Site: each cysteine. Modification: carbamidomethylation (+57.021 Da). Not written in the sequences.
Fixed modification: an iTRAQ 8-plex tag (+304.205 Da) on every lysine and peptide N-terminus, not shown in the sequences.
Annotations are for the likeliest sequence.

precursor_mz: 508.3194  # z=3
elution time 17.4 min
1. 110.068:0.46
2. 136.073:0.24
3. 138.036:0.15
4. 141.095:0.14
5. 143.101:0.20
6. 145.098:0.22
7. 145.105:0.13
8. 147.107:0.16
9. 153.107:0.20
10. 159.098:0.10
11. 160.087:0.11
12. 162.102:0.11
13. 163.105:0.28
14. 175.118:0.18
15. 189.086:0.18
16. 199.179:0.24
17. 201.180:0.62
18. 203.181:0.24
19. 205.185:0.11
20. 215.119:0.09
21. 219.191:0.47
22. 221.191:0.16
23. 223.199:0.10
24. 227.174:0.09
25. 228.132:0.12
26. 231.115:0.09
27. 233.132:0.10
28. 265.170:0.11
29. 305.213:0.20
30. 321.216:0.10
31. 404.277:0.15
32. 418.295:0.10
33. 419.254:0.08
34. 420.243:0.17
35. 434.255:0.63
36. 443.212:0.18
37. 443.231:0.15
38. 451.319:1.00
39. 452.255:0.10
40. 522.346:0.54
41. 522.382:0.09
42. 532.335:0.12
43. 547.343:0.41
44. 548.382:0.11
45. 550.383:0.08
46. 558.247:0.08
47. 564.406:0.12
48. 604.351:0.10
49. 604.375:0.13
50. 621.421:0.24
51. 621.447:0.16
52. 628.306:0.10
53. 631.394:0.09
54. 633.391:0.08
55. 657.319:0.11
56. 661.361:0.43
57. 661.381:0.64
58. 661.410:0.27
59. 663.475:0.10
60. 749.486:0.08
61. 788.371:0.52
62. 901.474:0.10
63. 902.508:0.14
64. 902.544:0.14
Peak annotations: y1 = 451.32 | b3 = 661.38 | b1 = 434.26 | y2 = 522.35 | b2 = 547.34 | y3 = 621.42 | cleaved tag = 305.21 | b5 = 902.51 | y4 = 749.49 | a3 = 633.39
Match: ELNLQVAK
Assignment confidence: almost certain, 99%
Modified residues: only the fixed ones
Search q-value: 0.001

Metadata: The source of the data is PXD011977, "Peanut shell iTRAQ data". In terms of species, the sample is from Arachis hypogaea. Sample conditions: run type: fraction series; material: shell; extract: high-pH reversed-phase peptide fraction; itraq channels: mixed treatment conditions. Protease for the digest: trypsin. For these measurements the instrument was TripleTOF 5600.